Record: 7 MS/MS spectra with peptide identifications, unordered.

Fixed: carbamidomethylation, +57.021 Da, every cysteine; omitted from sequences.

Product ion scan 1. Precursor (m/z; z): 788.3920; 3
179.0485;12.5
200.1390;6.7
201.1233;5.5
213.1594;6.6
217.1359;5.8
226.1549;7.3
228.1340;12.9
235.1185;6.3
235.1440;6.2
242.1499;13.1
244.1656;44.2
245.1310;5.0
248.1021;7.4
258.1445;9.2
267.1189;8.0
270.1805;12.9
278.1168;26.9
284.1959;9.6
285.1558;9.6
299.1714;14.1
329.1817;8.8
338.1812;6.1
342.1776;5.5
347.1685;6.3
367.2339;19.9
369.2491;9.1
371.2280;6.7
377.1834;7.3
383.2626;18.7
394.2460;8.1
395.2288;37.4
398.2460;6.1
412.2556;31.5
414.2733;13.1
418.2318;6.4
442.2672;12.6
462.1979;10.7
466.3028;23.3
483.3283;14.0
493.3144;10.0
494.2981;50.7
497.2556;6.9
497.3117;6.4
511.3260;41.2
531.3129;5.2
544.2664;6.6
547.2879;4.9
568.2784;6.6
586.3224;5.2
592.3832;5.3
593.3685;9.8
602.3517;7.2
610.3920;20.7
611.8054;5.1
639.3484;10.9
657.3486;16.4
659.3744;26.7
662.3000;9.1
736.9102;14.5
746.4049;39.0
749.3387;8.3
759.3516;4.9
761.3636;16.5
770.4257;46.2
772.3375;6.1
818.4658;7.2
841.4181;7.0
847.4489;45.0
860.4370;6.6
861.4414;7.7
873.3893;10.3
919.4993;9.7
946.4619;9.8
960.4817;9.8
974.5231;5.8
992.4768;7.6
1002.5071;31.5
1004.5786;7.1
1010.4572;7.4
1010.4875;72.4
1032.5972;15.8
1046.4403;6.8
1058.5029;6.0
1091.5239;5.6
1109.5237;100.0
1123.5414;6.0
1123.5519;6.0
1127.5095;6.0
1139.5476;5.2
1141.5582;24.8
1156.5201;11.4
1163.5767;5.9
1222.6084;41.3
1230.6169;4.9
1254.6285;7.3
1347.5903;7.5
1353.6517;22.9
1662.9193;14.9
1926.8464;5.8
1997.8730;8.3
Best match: YVPHPEDTAVIMYTSGSTGLPK
ID confidence: very strong
Mods: none; Elemental formula: C106H163N25O34S; Intensity explained: 33%
Fragment annotation:
y_2: 244.1656
y_4: 414.2733
y_6: 602.3517
y_7: 659.3744
y_8: 746.4049
y_9: 847.4489
y_11: 1141.5582
y_12: 1254.6285
y_19++: 1002.5071
b_4: 497.2556
b_9: 1010.4572
b_10: 1109.5237
b_11: 1222.6084
b_11++: 611.8054
b_12: 1353.6517
y_2-H2O: 226.1549
y_5-H2O: 497.3117
y_11-H2O: 1123.5414
b_2-H2O: 245.1310
b_3-H2O: 342.1776
b_10-H2O: 1091.5239
a_2: 235.1440
int AVI: 284.1959

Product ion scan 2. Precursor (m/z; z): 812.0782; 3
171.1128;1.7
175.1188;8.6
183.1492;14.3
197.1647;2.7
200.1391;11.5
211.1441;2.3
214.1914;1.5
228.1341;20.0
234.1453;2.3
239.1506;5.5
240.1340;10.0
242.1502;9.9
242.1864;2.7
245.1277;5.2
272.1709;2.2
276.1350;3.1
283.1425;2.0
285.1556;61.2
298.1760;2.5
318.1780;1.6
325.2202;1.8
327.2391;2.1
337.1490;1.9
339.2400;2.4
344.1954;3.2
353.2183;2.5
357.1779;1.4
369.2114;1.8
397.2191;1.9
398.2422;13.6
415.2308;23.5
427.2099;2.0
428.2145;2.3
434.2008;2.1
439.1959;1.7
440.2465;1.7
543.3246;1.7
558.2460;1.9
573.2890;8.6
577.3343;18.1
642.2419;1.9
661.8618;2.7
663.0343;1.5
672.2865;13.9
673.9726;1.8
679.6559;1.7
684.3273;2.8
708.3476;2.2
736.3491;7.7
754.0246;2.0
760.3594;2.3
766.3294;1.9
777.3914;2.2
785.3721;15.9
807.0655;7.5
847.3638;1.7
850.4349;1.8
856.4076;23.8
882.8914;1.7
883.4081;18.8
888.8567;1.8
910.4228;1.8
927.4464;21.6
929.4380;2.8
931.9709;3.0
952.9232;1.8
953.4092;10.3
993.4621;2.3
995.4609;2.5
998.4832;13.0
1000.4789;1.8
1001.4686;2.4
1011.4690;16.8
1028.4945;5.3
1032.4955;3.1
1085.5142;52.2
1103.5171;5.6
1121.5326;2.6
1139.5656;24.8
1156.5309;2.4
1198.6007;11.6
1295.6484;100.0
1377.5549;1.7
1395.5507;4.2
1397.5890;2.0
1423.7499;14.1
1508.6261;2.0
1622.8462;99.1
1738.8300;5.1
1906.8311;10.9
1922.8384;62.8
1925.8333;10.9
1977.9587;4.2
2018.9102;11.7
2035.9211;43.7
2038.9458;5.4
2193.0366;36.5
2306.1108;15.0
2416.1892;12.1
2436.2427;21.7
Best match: KIESDYFQKPISAAALNMHDR
ID confidence: very strong
Mods: none; Elemental formula: C107H168N30O33S; Intensity explained: 47%
Fragment annotation:
y_1: 175.1188
y_3: 427.2099
y_4: 558.2460
y_5: 672.2865
y_6: 785.3721
y_7: 856.4076
y_8: 927.4464
y_9: 998.4832
y_10: 1085.5142
y_11: 1198.6007
y_12: 1295.6484
y_13: 1423.7499
y_18++: 1032.4955
y_19: 2193.0366
y_20: 2306.1108
b_2: 242.1864
b_5: 573.2890
b_6: 736.3491
b_7: 883.4081
b_8: 1011.4690
b_9: 1139.5656
y_8-NH3: 910.4228
b_3-H2O: 353.2183
b_4-H2O: 440.2465
b_8-H2O: 993.4621
a_2: 214.1914
int PI-CO: 183.1492
int LN-CO: 200.1391
int PI: 211.1441
int LN: 228.1341
int FQ: 276.1350
int PIS: 298.1760
int KPI: 339.2400
int PISA: 369.2114
int YFQ: 439.1959

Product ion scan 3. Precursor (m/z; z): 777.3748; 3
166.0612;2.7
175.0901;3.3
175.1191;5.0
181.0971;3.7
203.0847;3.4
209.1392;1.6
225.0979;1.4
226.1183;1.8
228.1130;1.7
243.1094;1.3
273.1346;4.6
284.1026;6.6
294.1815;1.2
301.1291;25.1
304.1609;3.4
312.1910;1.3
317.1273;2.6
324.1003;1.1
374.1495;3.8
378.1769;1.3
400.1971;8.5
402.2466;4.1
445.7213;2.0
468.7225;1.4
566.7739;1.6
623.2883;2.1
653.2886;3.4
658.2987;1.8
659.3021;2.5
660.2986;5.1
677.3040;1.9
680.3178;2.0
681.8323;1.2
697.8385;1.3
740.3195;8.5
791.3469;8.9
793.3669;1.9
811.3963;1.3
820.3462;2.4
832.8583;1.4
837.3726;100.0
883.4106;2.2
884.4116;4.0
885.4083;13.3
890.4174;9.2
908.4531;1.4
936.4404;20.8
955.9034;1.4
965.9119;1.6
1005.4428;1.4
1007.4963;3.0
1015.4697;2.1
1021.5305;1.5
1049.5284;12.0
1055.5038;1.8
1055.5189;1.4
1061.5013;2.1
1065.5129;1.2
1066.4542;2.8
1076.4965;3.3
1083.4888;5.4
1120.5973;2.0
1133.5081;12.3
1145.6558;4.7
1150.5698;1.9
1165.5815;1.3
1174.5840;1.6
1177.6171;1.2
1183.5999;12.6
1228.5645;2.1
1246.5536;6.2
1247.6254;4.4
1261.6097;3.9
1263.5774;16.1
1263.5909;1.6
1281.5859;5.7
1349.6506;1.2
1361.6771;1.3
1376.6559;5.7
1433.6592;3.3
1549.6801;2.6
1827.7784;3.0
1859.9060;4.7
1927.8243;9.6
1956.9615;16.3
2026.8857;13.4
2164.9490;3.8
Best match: MANGPPGTKDNPTIVPSGYEER
ID confidence: very strong
Mods: none; Elemental formula: C99H156N28O35S; Intensity explained: 51%
Fragment annotation:
y_1: 175.1191
y_2: 304.1609
y_5: 653.2886
y_6: 740.3195
y_7: 837.3726
y_8: 936.4404
y_8++: 468.7225
y_9: 1049.5284
y_10: 1150.5698
y_11: 1247.6254
y_12: 1361.6771
y_17: 1859.9060
y_18: 1956.9615
y_19++: 1007.4963
b_2: 203.0847
b_3: 317.1273
b_4: 374.1495
b_11: 1083.4888
b_13: 1281.5859
b_14++: 697.8385
y_7-NH3: 820.3462
y_20-H2O++: 1055.5189
b_11-NH3: 1066.4542
b_13-H2O: 1263.5774
b_14-H2O: 1376.6559
a_2: 175.0901
int ANG: 243.1094
int PTI-H2O: 294.1815
int PTI: 312.1910

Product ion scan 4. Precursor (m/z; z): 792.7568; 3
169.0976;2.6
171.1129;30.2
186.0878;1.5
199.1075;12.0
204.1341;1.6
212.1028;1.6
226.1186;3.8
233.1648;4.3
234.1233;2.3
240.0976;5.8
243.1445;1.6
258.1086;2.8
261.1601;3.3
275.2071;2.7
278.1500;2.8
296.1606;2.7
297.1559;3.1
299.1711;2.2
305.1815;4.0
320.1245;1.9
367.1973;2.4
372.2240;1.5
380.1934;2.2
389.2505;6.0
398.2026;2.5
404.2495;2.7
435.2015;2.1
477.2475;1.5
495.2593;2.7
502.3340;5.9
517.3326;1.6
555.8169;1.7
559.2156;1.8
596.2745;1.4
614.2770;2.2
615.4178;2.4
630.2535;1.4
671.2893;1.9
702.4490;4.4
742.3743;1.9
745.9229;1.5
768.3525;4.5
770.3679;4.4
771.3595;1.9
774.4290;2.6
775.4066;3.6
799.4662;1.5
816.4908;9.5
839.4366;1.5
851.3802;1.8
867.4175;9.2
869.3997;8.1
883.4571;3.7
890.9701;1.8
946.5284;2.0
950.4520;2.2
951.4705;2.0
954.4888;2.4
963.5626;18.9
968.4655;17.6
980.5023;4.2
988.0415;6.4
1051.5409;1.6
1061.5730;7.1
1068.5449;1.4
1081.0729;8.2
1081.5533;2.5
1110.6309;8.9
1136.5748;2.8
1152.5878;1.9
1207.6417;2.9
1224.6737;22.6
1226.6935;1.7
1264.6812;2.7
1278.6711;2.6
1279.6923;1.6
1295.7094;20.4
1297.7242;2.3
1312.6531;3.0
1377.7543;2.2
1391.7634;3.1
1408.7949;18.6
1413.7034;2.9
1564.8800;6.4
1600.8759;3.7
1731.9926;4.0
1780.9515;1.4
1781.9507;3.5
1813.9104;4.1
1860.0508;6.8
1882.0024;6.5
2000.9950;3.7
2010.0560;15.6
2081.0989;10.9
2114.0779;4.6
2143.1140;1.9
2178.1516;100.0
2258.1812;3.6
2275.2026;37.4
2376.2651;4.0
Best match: TPPAGATSEGVLANFFNSLLNKK
ID confidence: very strong
Mods: none; Elemental formula: C107H170N28O33; Intensity explained: 75%
Fragment annotation:
y_2: 275.2071
y_3: 389.2505
y_4: 502.3340
y_5: 615.4178
y_6: 702.4490
y_7: 816.4908
y_8: 963.5626
y_9: 1110.6309
y_9++: 555.8169
y_10: 1224.6737
y_11: 1295.7094
y_12: 1408.7949
y_14: 1564.8800
y_16: 1780.9515
y_17: 1882.0024
y_19: 2010.0560
y_20: 2081.0989
y_21: 2178.1516
y_22: 2275.2026
b_2: 199.1075
b_3: 296.1606
b_4: 367.1973
b_6: 495.2593
b_10: 869.3997
b_11: 968.4655
b_12: 1081.5533
b_13: 1152.5878
b_15: 1413.7034
y_3-NH3: 372.2240
y_7-NH3: 799.4662
y_8-NH3: 946.5284
y_10-NH3: 1207.6417
y_11-NH3: 1278.6711
y_12-NH3: 1391.7634
y_13-NH3++: 745.9229
y_14-NH3++: 774.4290
y_21-NH3++: 1081.0729
y_22-NH3: 2258.1812
b_3-H2O: 278.1500
b_6-H2O: 477.2475
b_10-H2O: 851.3802
b_11-H2O: 950.4520
a_2: 171.1129
precursor: 2376.2651
int PA: 169.0976
int AN: 186.0878
int PAG: 226.1186
int NK: 243.1445
int PAGA: 297.1559
int LAN: 299.1711
int PAGAT: 398.2026

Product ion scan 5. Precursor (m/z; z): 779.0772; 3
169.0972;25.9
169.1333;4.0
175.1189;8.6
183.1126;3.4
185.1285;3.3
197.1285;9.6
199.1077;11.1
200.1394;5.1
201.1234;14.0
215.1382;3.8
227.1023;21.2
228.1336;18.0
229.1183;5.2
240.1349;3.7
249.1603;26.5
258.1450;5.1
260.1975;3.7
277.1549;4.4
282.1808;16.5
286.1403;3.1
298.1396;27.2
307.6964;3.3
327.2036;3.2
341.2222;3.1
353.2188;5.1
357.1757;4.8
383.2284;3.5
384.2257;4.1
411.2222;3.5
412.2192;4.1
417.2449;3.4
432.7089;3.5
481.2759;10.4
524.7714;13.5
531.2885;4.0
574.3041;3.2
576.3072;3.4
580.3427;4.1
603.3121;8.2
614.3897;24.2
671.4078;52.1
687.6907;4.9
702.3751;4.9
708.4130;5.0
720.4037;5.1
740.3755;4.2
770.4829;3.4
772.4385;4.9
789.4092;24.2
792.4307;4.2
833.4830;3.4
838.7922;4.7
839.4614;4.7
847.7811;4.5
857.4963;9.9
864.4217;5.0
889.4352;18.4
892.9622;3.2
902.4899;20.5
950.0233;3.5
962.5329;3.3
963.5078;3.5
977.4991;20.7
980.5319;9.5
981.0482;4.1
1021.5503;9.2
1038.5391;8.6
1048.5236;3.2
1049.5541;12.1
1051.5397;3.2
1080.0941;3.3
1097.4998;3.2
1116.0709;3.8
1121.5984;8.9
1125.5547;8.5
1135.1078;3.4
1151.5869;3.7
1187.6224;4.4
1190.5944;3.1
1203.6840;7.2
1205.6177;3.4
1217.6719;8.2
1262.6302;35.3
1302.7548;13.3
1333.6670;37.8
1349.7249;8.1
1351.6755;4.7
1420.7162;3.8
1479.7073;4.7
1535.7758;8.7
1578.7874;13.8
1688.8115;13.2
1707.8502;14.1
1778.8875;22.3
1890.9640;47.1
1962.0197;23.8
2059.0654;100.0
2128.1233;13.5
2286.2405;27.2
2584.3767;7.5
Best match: CHRPLAEIAVDAVLSVADLER picked at isotope +1
ID confidence: strong
Mods: only the fixed ones; Elemental formula: C100H168N30O32S; Intensity explained: 18%
Fragment annotation:
y_1: 175.1189
y_3: 417.2449
y_5: 603.3121
y_6: 702.3751
y_7: 789.4092
y_8: 902.4899
y_11: 1187.6224
b_7: 864.4217
b_7++: 432.7089
b_8: 977.4991
b_9: 1048.5236
b_9++: 524.7714
b_10++: 574.3041
b_11: 1262.6302
b_12: 1333.6670

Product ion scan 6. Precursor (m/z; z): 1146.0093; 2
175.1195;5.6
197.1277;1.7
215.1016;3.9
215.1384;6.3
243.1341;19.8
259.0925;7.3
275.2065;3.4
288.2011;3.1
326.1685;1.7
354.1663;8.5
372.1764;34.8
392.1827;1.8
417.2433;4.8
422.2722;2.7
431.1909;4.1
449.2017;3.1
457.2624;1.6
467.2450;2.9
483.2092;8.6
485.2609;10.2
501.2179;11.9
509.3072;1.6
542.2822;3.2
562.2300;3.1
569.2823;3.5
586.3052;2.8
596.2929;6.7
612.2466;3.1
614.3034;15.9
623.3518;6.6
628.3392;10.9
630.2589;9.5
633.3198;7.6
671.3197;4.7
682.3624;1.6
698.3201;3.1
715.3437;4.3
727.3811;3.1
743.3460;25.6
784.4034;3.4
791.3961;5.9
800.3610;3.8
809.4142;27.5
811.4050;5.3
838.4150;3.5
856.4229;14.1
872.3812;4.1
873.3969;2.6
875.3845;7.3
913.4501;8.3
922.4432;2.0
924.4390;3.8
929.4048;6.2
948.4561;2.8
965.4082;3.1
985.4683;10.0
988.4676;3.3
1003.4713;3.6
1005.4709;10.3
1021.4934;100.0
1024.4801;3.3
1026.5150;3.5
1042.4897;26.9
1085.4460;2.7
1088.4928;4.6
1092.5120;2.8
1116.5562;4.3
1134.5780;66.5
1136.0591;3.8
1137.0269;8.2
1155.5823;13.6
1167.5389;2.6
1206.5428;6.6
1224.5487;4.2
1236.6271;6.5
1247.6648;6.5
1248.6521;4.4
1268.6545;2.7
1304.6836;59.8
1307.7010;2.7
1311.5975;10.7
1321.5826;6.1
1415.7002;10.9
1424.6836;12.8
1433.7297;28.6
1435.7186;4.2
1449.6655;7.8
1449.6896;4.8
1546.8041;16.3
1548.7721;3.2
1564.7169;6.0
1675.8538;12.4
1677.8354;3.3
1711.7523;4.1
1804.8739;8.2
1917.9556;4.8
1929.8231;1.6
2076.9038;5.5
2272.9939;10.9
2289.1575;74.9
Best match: DVFSMFDKDNSGSIDTDELR
ID confidence: strong
Mods: none; Elemental formula: C96H147N25O38S; Intensity explained: 10%
Fragment annotation:
y_1: 175.1195
y_2: 288.2011
y_3: 417.2433
y_5: 633.3198
y_8: 948.4561
y_9: 1005.4709
y_10: 1092.5120
y_11: 1206.5428
y_12: 1321.5826
y_13: 1449.6896
y_14: 1564.7169
y_15: 1711.7523
y_17: 1929.8231
y_17++: 965.4082
y_18: 2076.9038
y_19++: 1088.4928
b_2: 215.1016
b_4: 449.2017
b_9: 1085.4460
y_9-NH3: 988.4676
b_4-H2O: 431.1909
b_5-H2O: 562.2300

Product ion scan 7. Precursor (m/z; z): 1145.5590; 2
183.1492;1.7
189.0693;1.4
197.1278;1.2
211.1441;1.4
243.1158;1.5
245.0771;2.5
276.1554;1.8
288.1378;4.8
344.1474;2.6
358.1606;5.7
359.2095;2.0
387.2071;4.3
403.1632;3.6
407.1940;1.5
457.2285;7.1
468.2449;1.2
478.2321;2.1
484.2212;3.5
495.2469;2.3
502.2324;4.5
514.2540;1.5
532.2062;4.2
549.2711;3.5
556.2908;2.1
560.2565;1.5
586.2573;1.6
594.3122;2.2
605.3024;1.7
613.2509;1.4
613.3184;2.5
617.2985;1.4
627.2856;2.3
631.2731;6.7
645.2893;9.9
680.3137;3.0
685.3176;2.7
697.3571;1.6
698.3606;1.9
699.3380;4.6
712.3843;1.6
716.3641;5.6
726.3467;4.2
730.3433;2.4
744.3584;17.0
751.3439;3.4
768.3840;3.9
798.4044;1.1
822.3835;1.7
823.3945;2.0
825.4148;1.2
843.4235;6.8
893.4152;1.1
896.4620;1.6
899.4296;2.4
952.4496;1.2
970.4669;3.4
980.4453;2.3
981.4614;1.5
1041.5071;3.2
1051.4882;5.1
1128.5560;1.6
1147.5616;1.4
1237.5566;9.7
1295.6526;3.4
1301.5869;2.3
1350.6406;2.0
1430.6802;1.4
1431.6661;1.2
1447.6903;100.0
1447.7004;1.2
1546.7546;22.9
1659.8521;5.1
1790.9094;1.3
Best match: VGMVDEIVPLGEASAAAMAAMEK
ID confidence: very strong
Mods: none; Elemental formula: C97H164N24O33S3; Intensity explained: 76%
Fragment annotation:
y_2: 276.1554
y_3: 407.1940
y_4: 478.2321
y_5: 549.2711
y_6: 680.3137
y_7: 751.3439
y_8: 822.3835
y_9: 893.4152
y_10: 980.4453
y_11: 1051.4882
y_13: 1237.5566
y_14: 1350.6406
y_15: 1447.6903
y_16: 1546.7546
y_17: 1659.8521
y_19++: 952.4496
b_3: 288.1378
b_4: 387.2071
b_5: 502.2324
b_6: 631.2731
b_7: 744.3584
b_8: 843.4235
y_15-NH3: 1430.6802
b_5-H2O: 484.2212
b_7-H2O: 726.3467
b_8-H2O: 825.4148
a_4: 359.2095
a_7: 716.3641
int PL-CO: 183.1492
int GM: 189.0693
int VP: 197.1278
int PL: 211.1441
int DE: 245.0771
int VDE: 344.1474
int DEI: 358.1606
int GMVD: 403.1632
int VDEI: 457.2285
int PLGEA: 468.2449

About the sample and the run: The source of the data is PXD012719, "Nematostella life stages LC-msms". Sample organism: Nematostella vectensis. For digestion, trypsin was used. These spectra were measured on Q Exactive. These are deconvoluted peaks, so an ion of higher charge, the precursor included, can appear at its 1+ m/z.